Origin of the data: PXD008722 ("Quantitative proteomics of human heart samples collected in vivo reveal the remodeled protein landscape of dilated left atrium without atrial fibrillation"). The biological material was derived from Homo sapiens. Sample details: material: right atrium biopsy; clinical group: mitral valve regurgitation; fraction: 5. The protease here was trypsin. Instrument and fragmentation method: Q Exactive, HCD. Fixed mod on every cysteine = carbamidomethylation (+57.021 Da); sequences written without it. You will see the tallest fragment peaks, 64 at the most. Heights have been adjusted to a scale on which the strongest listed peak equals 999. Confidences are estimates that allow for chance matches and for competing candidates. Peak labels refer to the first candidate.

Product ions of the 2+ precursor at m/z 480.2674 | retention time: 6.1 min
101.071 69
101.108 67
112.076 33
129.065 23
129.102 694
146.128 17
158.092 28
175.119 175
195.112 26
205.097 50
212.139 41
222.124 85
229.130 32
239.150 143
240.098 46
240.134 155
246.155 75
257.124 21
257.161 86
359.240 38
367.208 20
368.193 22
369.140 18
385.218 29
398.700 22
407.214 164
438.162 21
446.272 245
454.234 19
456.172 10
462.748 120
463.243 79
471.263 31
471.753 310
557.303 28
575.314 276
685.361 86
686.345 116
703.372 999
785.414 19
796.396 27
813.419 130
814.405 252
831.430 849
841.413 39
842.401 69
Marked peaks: 175.119 (y1), 246.155 (y2), 359.240 (y3), 446.272 (y4), 575.314 (y5), 703.372 (y6), 831.430 (y7), 257.161 (b2), 385.218 (b3), 785.414 (b7), 158.092 (y1-17), 229.130 (y2-17), 557.303 (y5-18), 685.361 (y6-18), 686.345 (y6-17), 813.419 (y7-18), 814.405 (y7-17), 407.214 (y7-18^2+), 239.150 (b2-18), 240.134 (b2-17), 367.208 (b3-18), 368.193 (b3-17), 101.108 (a1), 471.263 (parent-18^2+), 471.753 (parent-17^2+), 257.124 (internal-QQ), 101.071 (imm(Q))
First choice: KQQESLAR - 0.99
Mods: none
Calculated mass: 958.5196 Da
Bond coverage: 7 of 7
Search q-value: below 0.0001
Observed mass: 958.520 Da
Stretches of unproven order: none